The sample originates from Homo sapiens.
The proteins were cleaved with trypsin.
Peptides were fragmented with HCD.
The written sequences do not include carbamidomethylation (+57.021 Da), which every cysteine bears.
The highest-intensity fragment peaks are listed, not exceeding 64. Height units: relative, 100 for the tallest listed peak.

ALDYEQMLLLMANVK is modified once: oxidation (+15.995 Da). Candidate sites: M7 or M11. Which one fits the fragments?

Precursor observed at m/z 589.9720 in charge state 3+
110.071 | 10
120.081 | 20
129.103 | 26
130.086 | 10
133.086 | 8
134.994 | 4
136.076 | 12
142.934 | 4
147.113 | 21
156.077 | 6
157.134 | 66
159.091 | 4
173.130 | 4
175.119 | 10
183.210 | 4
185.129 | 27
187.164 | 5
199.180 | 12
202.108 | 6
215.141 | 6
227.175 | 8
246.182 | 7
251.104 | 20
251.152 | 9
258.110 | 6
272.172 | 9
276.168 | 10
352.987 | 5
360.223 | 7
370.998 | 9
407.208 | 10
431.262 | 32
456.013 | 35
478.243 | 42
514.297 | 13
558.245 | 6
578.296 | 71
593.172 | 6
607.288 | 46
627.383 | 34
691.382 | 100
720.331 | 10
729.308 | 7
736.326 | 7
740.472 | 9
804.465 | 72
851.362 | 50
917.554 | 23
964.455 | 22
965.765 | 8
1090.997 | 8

M11, not M7, is consistent with y5 at 578.296, y6 at 691.382 and y7 at 804.465. Assigned site M11: ALDYEQMLLLM(ox)ANVK.

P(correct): 99%
Ion assignments: 129.103 = y1-H2O, 130.086 = y1-NH3, 136.076 = immonium Y, 147.113 = y1, 157.134 = a2, 185.129 = b2, 199.180 = internal LL-CO, 227.175 = internal LL, 246.182 = y2, 258.110 = internal EQ, 360.223 = y3, 431.262 = y4, 514.297 = y5-CH4SO, 578.296 = y5, 627.383 = y6-CH4SO, 691.382 = y6, 740.472 = y7-CH4SO, 804.465 = y7, 851.362 = b7, 917.554 = y8